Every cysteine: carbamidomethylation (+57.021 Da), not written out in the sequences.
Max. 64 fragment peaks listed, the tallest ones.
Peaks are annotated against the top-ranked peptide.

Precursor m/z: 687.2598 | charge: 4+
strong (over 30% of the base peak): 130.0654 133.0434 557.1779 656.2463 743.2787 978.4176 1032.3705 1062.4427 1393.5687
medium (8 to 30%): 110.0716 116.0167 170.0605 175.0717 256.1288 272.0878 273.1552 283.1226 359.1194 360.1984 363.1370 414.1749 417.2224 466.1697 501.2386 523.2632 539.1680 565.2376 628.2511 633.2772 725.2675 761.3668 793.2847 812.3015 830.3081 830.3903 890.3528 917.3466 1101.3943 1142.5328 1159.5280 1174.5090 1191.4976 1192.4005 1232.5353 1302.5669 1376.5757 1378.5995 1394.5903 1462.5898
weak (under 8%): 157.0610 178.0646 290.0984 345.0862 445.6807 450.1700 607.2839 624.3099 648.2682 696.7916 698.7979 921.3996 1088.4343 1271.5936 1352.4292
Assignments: 110.0716 -> imm(H); 133.0434 -> imm(C(cam)); 157.0610 -> SS-H2O internal; 175.0717 -> SS internal; 256.1288 -> PGT internal; 272.0878 -> SSD-H2O internal; 290.0984 -> SSD internal; 360.1984 -> y3; 363.1370 -> b7-H2O^2+; 414.1749 -> y9^3+; 450.1700 -> b9-H2O^2+; 523.2632 -> y4; 539.1680 -> b5-H2O; 557.1779 -> b5; 607.2839 -> y5-NH3; 624.3099 -> y5; 628.2511 -> a6; 656.2463 -> b6; 725.2675 -> b7-H2O; 743.2787 -> b7; 761.3668 -> y6; 812.3015 -> b8-H2O; 830.3081 -> b8; 917.3466 -> b9; 921.3996 -> y7; 1032.3705 -> b10; 1192.4005 -> b11; 1352.4292 -> b12; 1376.5757 -> y11-H2O; 1394.5903 -> y11
Call: HGDSCVSSSDCCPGTW(+31.99)CHTYANR - 0.70; else another sequence or form - 0.30

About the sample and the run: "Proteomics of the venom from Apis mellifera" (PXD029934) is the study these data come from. Biological source: Apis mellifera. Sample conditions: material: crude venom. Proteolysis: trypsin. Note that the instrument was Q Exactive HF-X.